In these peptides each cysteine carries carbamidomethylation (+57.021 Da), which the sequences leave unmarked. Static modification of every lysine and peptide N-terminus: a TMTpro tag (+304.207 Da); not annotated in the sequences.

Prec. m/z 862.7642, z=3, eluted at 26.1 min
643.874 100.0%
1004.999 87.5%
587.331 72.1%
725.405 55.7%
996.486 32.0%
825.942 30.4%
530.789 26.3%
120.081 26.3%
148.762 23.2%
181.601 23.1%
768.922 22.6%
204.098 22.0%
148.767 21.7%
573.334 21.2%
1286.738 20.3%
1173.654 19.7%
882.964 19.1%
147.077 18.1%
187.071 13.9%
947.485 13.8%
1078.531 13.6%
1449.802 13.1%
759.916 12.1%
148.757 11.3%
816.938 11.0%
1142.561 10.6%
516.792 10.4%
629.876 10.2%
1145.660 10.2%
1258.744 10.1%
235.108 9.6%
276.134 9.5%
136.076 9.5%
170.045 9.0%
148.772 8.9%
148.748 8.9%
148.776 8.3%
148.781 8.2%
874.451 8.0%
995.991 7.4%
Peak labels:
mz,ion
147.077,y1
204.098,y2
530.789,b7++
1173.654,b8
587.331,b8++
1286.738,b9
643.874,b9++
1449.802,b10
725.405,b10++
768.922,b11++
825.942,b12++
882.964,b13++
947.485,b14++
1004.999,b15++
1078.531,b16++
1142.561,b17++
187.071,y2-NH3
759.916,b11-H2O++
816.938,b12-H2O++
874.451,b13-NH3++
995.991,b15-H2O++
996.486,b15-NH3++
1145.660,a8
1258.744,a9
276.134,internal FQ
120.081,Imm-F
136.076,Imm-Y
Possible peptides:
  TSRPENAIIYSNNEDFQVGQ 0.99
Mods: only the fixed ones; Mass error: +1.0 ppm; Explained intensity: 80%; Backbone bonds with an ion: 13 of 19; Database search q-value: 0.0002; Protein: Transketolase (Tkt, P40142); Residues: 472-491; Organism: Mus musculus; Observed mass: 2585.271 Da; Peptide ends: one end was not made by the enzyme

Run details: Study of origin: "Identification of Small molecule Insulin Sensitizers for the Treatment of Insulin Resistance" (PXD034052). Material from Mus musculus was analysed. The study develops a luminescence-based high-throughput assay for GLUT4 translocation and identifies a small-molecule insulin sensitizer that acts through Unc119 proteins, independently of PPAR. Proteomics samples were TMTpro 16-plex labelled, pooled and fractionated, so each run holds a mix of conditions. Reduction, alkylation, SP3 cleanup, trypsin/Lys-C digestion, TMTpro-16plex labelling, pooling, basic pH reverse-phase fractionation (24 fractions, 12 analysed), stage-tip desalting, LC-MS/MS on Orbitrap Eclipse. Experimental condition: multiplex: pooled TMTpro-16plex channels of mixed experimental conditions. Digestion protease: trypsin. Instrument and fragmentation method: Orbitrap Eclipse, HCD.